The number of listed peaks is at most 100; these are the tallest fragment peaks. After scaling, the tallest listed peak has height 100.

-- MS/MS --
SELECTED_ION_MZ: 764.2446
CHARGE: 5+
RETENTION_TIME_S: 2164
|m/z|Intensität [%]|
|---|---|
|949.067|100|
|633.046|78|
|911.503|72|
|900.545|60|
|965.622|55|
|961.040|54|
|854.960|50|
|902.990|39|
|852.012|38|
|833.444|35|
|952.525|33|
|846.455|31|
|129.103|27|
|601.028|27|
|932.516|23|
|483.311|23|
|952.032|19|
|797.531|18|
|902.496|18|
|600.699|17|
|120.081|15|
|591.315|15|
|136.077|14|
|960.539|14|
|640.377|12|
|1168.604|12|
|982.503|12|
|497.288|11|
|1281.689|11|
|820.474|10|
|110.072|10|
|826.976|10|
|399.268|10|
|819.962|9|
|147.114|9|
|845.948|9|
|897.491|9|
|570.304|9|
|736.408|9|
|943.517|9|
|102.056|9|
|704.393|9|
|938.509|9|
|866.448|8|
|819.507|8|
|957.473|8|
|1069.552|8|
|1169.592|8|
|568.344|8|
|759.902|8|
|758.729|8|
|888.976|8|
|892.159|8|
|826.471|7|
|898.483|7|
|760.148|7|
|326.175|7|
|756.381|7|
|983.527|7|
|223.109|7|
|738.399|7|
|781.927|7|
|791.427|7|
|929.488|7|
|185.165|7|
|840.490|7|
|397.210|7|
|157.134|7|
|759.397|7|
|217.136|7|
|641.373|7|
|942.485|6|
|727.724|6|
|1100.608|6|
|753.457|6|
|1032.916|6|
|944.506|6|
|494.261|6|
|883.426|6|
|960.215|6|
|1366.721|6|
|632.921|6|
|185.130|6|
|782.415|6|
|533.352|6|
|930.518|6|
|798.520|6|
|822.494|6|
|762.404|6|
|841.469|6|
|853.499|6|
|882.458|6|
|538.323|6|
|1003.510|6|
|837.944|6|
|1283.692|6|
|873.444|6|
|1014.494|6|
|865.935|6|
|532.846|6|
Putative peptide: QGNKLVLSVGYSHPVEIVPPPGLEIEVPAPNKIVVK
Certainty: fairly high, 90%
Mass error: +8.2 ppm; Matched intensity: 65%; Cleavages seen: 14 of 35; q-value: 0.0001; Protein: Large ribosomal subunit protein uL6 (rplF, A0A1M6G997); Neutral mass: 3816.187 Da
Marked peaks: 102.06 immonium E | 110.07 immonium H | 129.10 y1-H2O | 136.08 immonium Y | 147.11 y1 | 326.18 internal PVE | 397.21 internal PGLE | 399.27 y7(2+) | 483.31 y9(2+) | 494.26 b14(3+) | 532.85 y10(2+) | 533.35 y10(2+) isotope | 538.32 internal PVEIV | 568.34 y16(3+) | 570.30 b16(3+) | 591.32 internal PPPGLE | 600.70 y17(3+) | 601.03 y17(3+) isotope | 633.05 y18(3+) | 640.38 b6 | 753.46 b7 | 781.93 b15-NH3(2+) | 797.53 y7 | 822.49 b8-H2O | 840.49 b8 | 845.95 b16-H2O(2+) | 846.46 b16-NH3(2+) | 852.01 y16(2+) | 854.96 b16(2+) | 900.55 y17(2+) | 902.50 b17-H2O(2+) | 902.99 b17-NH3(2+) | 911.50 b17(2+) | 949.07 y18(2+) | 952.03 b18-H2O(2+) | 952.53 b18-NH3(2+) | 960.22 y27(3+) | 961.04 b18(2+) | 965.62 y9 | 1366.72 b13-NH3

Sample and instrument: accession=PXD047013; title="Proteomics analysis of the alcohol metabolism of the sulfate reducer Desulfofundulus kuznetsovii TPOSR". The specimen is from Desulfofundulus sp. TPOSR. Sample details: strain: TPOSR (DSM 110707); genome: GCF_011393055.1; material: cells; treatment: lactate (20 mM) as electron donor; time: mid-exponential phase. Digest: trypsin. Tandem mass spectra were obtained on Orbitrap Exploris 480 by means of HCD fragmentation.